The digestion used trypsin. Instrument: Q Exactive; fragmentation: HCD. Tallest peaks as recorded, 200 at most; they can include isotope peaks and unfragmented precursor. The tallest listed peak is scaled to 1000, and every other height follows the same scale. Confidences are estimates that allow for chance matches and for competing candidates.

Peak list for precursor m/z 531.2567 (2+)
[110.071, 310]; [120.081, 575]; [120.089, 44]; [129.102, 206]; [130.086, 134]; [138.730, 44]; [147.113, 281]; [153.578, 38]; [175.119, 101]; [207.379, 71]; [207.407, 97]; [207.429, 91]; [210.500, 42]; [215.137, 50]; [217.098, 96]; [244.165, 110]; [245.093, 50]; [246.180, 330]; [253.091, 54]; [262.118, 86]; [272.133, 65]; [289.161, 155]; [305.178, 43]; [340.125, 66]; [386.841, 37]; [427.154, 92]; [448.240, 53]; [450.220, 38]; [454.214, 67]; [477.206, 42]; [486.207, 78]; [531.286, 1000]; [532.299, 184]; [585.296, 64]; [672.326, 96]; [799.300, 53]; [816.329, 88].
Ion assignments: y1 147.11; y2 246.18; y4 448.24; y5 585.30; y6 672.33; b2 262.12; b4 477.21; b7 816.33; y1-18 129.10; y1-17 130.09; b2-17 245.09; b7-17 799.30; HSD internal 340.13; SHSD internal 427.15; immonium H 110.07; immonium F 120.08
Proposed sequence: FNQSHSDVK - 99%
Chemical formula: C45H68N14O16; Calculated mass: 1060.4938 Da; Precursor mass error: +4.8 ppm; Backbone bonds with an ion: 6 of 8; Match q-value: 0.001; Precursor neutral mass: 1060.499 Da; Residues the ladder does not order: F1-N2, S6-D7